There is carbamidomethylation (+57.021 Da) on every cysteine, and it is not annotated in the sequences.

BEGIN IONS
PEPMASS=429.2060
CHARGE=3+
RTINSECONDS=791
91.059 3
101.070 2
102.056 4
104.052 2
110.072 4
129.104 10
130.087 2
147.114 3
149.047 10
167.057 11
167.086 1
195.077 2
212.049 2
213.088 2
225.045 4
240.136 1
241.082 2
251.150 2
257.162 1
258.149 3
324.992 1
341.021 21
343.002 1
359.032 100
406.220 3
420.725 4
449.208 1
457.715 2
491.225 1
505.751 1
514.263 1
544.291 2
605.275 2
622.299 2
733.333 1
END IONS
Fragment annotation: 147.114 y1 | 406.220 y3 | 457.715 y7^2 | 514.263 y8^2 | 129.104 y1-H2O | 130.087 y1-NH3 | 257.162 y2-H2O | 258.149 y2-NH3 | 241.082 b2-H2O | 491.225 b4-H2O | 605.275 b5-H2O | 733.333 b6-H2O | 102.056 a1 | 101.070 Imm-Q | 104.052 Imm-M | 110.072 Imm-H
Hits:
#1 EELHNQEMQK (confidence 90%)
Modifications: none | Elemental formula: C52H84N16O20S | Taxon: Homo sapiens | Neutral mass: 1284.596 Da | Termini: one end was not made by the enzyme | Order not shown by the fragments: H4-E7, M8-Q9

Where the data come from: The sample was sourced from Homo sapiens. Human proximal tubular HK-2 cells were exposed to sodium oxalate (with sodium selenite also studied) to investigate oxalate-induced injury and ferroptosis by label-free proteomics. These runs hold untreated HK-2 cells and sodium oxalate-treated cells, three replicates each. Sample conditions: strain: HK-2; material: cells. The sample was digested using trypsin. Data were collected with HCD fragmentation on Q Exactive.